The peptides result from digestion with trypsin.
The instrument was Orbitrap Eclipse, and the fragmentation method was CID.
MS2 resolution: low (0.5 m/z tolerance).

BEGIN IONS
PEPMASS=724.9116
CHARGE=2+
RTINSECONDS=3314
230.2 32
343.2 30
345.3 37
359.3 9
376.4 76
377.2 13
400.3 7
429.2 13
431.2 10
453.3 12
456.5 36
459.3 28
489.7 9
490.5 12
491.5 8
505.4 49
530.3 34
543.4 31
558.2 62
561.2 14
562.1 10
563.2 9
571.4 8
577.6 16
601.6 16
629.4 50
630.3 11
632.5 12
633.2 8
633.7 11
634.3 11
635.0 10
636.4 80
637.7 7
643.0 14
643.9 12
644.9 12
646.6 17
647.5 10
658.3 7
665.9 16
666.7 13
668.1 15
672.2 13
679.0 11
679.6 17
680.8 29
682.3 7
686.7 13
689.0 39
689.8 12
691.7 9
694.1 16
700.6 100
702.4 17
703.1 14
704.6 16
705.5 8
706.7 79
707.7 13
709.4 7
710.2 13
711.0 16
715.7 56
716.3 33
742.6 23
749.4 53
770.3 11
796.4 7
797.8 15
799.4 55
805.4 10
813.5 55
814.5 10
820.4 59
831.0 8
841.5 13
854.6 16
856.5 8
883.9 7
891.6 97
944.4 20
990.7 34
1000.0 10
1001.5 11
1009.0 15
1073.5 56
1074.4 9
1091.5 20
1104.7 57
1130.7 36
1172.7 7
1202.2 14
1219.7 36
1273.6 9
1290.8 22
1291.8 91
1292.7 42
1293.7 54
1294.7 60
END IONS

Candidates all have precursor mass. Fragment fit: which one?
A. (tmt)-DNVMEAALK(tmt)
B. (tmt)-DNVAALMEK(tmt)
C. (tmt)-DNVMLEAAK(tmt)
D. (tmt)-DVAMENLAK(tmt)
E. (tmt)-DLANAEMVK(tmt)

(tmt)-DNVAALMEK(tmt) (B). How many b and y ions match? 10 for A, 16 for B, 10 for C, 5 for D and 5 for E.

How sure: secure
Assigned peaks: 376.4 = y(1) +K(tmt), 505.4 = y(2) +E, 636.4 = y(3) +M, 749.4 = y(4) +L, 820.4 = y(5) +A, 891.6 = y(6) +A, 990.7 = y(7) +V, 1104.7 = y(8) +N, 345.3 = b(1) +(tmt)-D, 459.3 = b(2) +N, 558.2 = b(3) +V, 629.4 = b(4) +A, 700.6 = b(5) +A, 813.5 = b(6) +L, 1073.5 = b(8) +ME, 359.3 = y(1)-NH3, 682.3 = b(5)-H2O, 796.4 = b(6)-NH3, 530.3 = a(3), 715.7 = parent-H2O^2, 630.3 = b(4) 13C, 814.5 = b(6) 13C, 1074.4 = b(8) 13C